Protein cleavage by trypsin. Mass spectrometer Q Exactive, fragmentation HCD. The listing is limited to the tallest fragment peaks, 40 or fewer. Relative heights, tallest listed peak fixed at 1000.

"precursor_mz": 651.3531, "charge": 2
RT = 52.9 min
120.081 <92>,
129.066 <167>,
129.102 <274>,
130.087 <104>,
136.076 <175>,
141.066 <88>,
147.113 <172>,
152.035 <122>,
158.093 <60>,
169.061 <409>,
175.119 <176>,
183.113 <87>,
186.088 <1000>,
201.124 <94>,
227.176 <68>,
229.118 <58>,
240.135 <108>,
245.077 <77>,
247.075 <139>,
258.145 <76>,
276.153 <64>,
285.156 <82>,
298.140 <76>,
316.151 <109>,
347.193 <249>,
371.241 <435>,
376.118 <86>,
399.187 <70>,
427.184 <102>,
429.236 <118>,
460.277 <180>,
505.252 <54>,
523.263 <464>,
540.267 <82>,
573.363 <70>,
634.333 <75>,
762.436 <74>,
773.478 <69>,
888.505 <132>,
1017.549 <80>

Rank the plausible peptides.
GQVEDSLLIAEK (near certain, 99%)

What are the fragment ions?
y1 = 147.113 | y2 = 276.153 | y3 = 347.193 | y4 = 460.277 | y5 = 573.363 | y7 = 773.478 | y8 = 888.505 | y9 = 1017.549 | b2 = 186.088 | b3 = 285.156 | y1-H2O = 129.102 | y1-NH3 = 130.087 | y2-H2O = 258.145 | b2-NH3 = 169.061 | a2 = 158.093 | int SL-H2O = 183.113 | int SL = 201.124 | int LL = 227.176 | int VE = 229.118 | int ED = 245.077 | int DSL-H2O = 298.140 | int DSL = 316.151 | int DSLL = 429.236